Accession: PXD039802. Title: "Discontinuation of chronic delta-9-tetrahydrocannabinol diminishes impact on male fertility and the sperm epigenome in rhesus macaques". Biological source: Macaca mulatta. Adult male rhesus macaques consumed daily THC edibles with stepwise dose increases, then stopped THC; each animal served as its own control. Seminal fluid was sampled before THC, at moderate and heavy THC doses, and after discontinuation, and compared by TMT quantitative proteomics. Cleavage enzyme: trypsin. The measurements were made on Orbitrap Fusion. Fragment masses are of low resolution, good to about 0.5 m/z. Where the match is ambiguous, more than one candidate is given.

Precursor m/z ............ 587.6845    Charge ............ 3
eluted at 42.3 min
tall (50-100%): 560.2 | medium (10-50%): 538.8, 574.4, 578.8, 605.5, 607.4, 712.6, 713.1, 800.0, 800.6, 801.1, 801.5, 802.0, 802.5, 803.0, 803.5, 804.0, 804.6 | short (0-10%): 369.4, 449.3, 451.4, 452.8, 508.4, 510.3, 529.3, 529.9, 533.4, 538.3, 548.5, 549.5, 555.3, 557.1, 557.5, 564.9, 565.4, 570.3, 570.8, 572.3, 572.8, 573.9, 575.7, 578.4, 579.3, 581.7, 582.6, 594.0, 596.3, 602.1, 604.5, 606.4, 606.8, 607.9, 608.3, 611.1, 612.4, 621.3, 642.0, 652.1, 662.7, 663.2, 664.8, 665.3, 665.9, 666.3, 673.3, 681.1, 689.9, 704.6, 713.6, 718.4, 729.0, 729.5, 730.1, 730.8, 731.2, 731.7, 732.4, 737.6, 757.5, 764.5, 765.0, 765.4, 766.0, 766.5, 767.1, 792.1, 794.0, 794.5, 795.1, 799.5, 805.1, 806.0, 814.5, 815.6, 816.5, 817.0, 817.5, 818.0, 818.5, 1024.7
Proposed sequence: (tmtpro)-K(tmtpro)C(cam)C(cam)VGPK(tmtpro)
Confidence in the match: 90%
Molecular formula: C58[13C]21H136N14[15N]6O19S2; Precursor error: +3.3 ppm; Bond coverage: 4 of 6; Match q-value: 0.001; Order not shown by the fragments: K1-C3
Fragment annotation: y1 at 451.4, b3++ at 529.3, y2 at 548.5, y2 iso1 at 549.5, b4++ at 578.8, y3 at 605.5, y3 iso1 at 606.4, b5++ at 607.4, y4 at 704.6